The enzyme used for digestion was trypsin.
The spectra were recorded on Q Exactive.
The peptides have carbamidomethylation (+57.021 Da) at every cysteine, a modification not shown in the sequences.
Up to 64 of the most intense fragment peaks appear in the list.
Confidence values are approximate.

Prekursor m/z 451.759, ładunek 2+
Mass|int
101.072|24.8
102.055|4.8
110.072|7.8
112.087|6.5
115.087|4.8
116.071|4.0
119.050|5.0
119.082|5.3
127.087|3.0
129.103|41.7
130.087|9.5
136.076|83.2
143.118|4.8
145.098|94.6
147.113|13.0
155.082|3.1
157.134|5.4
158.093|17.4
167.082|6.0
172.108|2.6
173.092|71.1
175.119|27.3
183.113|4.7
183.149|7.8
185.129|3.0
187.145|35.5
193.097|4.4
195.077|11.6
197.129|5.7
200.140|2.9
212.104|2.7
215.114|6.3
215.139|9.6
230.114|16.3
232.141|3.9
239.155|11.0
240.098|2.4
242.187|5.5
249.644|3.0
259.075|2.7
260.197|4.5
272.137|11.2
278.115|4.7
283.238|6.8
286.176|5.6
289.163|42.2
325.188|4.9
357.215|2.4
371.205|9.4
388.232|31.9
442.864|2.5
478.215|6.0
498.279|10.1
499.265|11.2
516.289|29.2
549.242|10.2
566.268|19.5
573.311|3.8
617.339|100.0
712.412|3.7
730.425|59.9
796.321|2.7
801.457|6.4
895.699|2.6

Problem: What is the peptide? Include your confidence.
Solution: TALTQVGGR (firm, 99%)

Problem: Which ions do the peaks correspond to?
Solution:
175.119	y1
232.141	y2
289.163	y3
388.232	y4
516.289	y5
617.339	y6
730.425	y7
801.457	y8
173.092	b2
286.176	b3
158.093	y1-NH3
215.114	y2-NH3
272.137	y3-NH3
371.205	y4-NH3
499.265	y5-NH3
712.412	y7-H2O
155.082	b2-H2O
145.098	a2
157.134	internal-AL-CO
185.129	internal-AL
187.145	internal-LT-CO
197.129	internal-LT-H2O
212.104	internal-TQ-H2O
215.139	internal-LT
230.114	internal-TQ
101.072	imm Q
112.087	imm R-NH3

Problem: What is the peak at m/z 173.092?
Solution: At m/z 173.092: b2, corresponding to the first 2 residues (TA), charge 1+.

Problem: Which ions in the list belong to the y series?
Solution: y1, y2, y3, y4, y5, y6, y7 and y8.